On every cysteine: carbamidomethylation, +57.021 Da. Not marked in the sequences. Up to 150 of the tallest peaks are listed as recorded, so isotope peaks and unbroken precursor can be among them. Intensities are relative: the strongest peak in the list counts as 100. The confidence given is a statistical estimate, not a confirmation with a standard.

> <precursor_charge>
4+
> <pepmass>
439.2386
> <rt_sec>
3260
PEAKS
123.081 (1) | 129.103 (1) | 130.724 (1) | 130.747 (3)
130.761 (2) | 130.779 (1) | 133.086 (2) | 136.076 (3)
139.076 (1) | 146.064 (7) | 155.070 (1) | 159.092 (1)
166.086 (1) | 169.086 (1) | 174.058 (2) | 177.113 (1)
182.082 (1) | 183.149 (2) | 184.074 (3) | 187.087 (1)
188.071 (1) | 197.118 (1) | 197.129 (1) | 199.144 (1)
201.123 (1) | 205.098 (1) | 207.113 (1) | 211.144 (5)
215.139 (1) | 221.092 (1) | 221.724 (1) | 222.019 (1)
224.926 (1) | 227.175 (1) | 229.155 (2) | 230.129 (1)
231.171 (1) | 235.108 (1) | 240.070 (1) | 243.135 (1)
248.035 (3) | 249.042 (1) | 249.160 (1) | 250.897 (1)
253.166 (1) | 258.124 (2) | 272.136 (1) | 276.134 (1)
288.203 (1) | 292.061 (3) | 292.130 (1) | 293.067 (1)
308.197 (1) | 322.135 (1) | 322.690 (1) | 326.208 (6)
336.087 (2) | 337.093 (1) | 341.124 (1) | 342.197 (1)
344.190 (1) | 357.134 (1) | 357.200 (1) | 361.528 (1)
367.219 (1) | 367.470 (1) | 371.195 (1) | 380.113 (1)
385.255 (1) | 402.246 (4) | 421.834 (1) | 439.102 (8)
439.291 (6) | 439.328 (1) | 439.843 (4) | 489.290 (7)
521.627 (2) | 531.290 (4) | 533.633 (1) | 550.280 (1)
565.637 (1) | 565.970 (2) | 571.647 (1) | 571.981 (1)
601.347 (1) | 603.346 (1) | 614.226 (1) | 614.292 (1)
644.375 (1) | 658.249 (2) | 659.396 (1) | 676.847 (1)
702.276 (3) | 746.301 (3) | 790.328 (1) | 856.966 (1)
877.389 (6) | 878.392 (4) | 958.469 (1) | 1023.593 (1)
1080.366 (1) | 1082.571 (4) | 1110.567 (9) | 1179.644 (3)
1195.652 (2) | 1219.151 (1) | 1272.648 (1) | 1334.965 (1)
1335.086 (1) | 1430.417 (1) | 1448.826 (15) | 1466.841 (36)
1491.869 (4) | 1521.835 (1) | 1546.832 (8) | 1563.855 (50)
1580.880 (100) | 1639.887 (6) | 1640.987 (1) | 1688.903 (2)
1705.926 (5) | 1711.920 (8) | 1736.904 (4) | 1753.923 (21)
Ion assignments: 146.064 a1, 174.058 b1, 215.139 LE-CO internal, 243.135 LE internal, 272.136 y2-NH3, 322.690 y5²⁺, 367.219 y11⁴⁺, 402.246 y3, 489.290 y11³⁺, 531.290 y4, 644.375 y5, 659.396 y10-NH3²⁺, 676.847 b10²⁺, 1082.571 a8, 1110.567 b8, 1448.826 y11-NH3, 1563.855 y12-NH3, 1580.880 y12, 1753.923 prec
Ranking:
* [Acetyl]-MDMKRRIHLELRN [0.90]
Modifications: acetylation on the N-terminus
Molecular formula: C73H128N26O20S2
Precursor mass error: +0.8 ppm
Bond coverage: 5 of 12
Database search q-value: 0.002
Order not shown by the fragments: M3-H8, L11-N13

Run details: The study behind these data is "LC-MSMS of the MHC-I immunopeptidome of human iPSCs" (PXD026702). The sample comes from Homo sapiens. The analysis was done without digesting the sample with a protease. Source instrument: Q Exactive HF.